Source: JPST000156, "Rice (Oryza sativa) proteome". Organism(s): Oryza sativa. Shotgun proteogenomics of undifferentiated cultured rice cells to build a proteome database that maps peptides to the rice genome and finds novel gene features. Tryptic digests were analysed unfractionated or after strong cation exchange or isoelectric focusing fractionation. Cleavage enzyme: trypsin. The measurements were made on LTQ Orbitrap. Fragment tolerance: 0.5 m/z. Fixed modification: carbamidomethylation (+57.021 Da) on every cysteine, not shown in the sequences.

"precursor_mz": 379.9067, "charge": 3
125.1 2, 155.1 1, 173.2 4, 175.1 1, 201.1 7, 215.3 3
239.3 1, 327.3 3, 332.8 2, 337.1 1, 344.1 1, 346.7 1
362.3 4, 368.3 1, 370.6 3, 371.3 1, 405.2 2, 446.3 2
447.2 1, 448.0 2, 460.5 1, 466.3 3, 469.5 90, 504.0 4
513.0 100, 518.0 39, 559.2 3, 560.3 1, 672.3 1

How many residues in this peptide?
Peptide length = 11 residues.

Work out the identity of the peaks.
{"y10^2": 513.0, "y9^2": 469.5, "b2": 201.1, "y10-H2O^2": 504.0, "a2": 173.2, "b5": 466.3, "y5": 559.2, "y4": 446.3, "y5+i": 560.3}

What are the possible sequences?
1. LSGAHIIVLSK - very high, 99%

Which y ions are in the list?
y4, y5, y9 and y10.

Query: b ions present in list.
b2 and b5.

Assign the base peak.
m/z 513.0, ion y10^2, the last 10 residues (SGAHIIVLSK), charge 2+.

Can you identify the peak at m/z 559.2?
The signal at m/z 559.2 corresponds to y5, namely the last 5 residues (IVLSK), charge 1+.